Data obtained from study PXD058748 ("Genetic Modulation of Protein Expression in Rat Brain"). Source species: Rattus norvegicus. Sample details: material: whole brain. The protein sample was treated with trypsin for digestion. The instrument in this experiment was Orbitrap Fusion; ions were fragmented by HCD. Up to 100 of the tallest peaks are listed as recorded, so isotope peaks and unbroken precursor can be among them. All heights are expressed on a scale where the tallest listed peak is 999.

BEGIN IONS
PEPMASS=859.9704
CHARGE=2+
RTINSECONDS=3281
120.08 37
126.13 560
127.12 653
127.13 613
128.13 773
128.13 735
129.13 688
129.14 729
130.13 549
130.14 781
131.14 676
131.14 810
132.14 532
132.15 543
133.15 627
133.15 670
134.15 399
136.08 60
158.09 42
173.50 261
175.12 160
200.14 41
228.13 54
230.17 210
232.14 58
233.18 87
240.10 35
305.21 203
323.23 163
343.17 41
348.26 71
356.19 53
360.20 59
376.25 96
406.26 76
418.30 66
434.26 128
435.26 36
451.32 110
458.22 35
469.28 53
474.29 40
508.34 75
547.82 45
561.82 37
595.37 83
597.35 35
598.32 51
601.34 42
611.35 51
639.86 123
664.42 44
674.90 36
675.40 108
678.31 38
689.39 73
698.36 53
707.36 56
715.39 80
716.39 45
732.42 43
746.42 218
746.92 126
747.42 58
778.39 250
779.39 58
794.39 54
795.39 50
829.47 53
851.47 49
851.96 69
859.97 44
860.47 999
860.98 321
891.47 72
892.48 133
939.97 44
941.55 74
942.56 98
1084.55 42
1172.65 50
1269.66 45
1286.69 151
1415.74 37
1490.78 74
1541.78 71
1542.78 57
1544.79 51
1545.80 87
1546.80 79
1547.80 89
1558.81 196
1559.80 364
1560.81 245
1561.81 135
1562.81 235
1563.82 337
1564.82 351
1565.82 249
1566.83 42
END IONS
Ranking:
#1 [TMTpro]-ENTEIINQLQGR 99%
Modifications: a TMTpro tag on the N-terminus
Molecular formula: C66[13C]7H124N20[15N]2O25
Monoisotopic mass: 1717.9284 Da
Mass error: -1.2 ppm
Matched intensity: 61%
Backbone bonds with an ion: 8 of 11
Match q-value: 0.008
Observed mass: 1717.926 Da
Assigned peaks:
tag reporter 126.13
tag reporter 127.12
tag reporter 127.13
tag reporter 128.13
tag reporter 128.13
tag reporter 129.13
tag reporter 129.14
tag reporter 130.13
tag reporter 130.14
tag reporter 131.14
tag reporter 131.14
tag reporter 132.14
tag reporter 132.15
tag reporter 133.15
tag reporter 133.15
tag reporter 134.15
y1-17 158.09
y1 175.12
y2 232.14
cleaved tag 305.21
y3-17 343.17
y3 360.20
a1 406.26
b1 434.26
b1 iso1 435.26
y5 601.34
y6-17 698.36
y6 715.39
y6 iso1 716.39
b4 778.39
b4 iso1 779.39
parent^2+ 859.97
b5 891.47
y8 941.55